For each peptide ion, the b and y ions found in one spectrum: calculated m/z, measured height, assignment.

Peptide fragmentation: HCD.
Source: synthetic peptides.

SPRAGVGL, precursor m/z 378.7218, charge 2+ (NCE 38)
132.102, 100.0% [y1]
185.092, 4.0% [b2]
189.123, 51.6% [y2]
235.130, 2.0% [b5^2]
284.664, 0.5% [b6^2]
335.206, 0.3% [y7^2]
341.193, 18.9% [b3]
412.230, 6.9% [b4]
469.252, 79.8% [b5]
568.320, 21.4% [b6]
572.352, 6.8% [y6]
625.342, 28.5% [b7]
669.404, 5.6% [y7]

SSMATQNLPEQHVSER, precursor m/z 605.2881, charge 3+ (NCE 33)
175.071, 13.4% [b2]
175.119, 8.4% [y1]
304.162, 1.3% [y2]
306.112, 11.9% [b3]
314.164, 3.2% [y5^2]
377.149, 7.0% [b4]
378.193, 1.6% [y6^2]
391.194, 16.5% [y3]
442.715, 1.5% [y7^2]
478.197, 2.2% [b5]
490.262, 13.2% [y4]
491.241, 63.4% [y8^2]
547.783, 14.0% [y9^2]
604.805, 9.4% [y10^2]
627.321, 16.9% [y5]
668.834, 7.2% [y11^2]
719.358, 16.8% [y12^2]
754.876, 12.3% [y13^2]
755.379, 22.9% [y6]
820.396, 3.6% [y14^2]
833.382, 0.9% [b8]
884.422, 6.8% [y7]
930.435, 1.0% [b9]
981.475, 100.0% [y8]
1094.559, 8.8% [y9]
1208.602, 10.4% [y10]

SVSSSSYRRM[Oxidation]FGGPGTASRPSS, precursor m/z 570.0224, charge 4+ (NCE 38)
106.050, 10.1% [y1]
187.108, 70.9% [b2]
193.082, 5.1% [y2]
274.140, 3.6% [b3]
290.135, 34.2% [y3]
302.656, 1.3% [y6^2]
430.217, 15.6% [y9^2]
446.236, 13.6% [y4]
458.728, 2.0% [y10^2]
533.268, 76.6% [y5]
582.274, 2.0% [b17^3]
604.305, 52.6% [y6]
610.629, 2.0% [y17^3]
639.639, 7.5% [y18^3]
652.806, 4.6% [b11^2]
663.318, 4.9% [b19^3]
668.650, 25.1% [y19^3]
695.669, 2.1% [b20^3]
697.661, 100.0% [y20^3]
705.353, 53.0% [y7]
709.828, 8.6% [b13^2]
712.341, 7.9% [y14^2]
730.683, 2.4% [y21^3]
762.374, 22.4% [y8]
786.865, 5.0% [b15^2]
859.427, 10.3% [y9]
916.448, 3.9% [y10]
973.470, 4.7% [y11]
1120.538, 3.1% [y12]